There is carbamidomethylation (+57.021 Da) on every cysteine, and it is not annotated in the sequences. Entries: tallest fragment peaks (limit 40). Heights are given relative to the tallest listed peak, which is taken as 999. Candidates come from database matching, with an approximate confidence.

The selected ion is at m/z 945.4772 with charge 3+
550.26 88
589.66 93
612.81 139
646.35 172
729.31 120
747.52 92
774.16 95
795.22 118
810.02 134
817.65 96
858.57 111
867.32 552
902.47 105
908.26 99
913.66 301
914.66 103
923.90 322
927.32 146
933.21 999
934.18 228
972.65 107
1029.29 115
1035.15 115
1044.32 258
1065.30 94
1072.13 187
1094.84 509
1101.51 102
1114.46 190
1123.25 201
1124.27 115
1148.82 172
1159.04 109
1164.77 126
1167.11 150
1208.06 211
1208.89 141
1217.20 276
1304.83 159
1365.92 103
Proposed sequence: CAFEKIQEEIGSGANVLGLATGSTPER
How sure: 90%
Modified residues: only the fixed ones | Formula: C120H196N34O43S | Monoisotopic mass: 2833.3916 Da | Precursor error: +6.4 ppm
Fragment ions: 646.35 = y6 | 729.31 = y7-H2O | 747.52 = y7 | 858.57 = b16-H2O²⁺ | 867.32 = b16²⁺ | 923.90 = b17²⁺ | 1094.84 = b21²⁺ | 1101.51 = y11 | 1167.11 = b23²⁺

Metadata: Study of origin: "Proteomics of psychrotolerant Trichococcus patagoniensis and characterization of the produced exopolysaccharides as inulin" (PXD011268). Species of origin: Trichococcus patagoniensis. The sample: strain: DSM 18806T; material: cells; treatment: growth at 30 °C; extract: French press lysate, in-gel tryptic digest; fraction: gel slice c. Digestion was done with trypsin. Acquisition: CID on LTQ Orbitrap. Fragment m/z values are accurate only to about 0.5.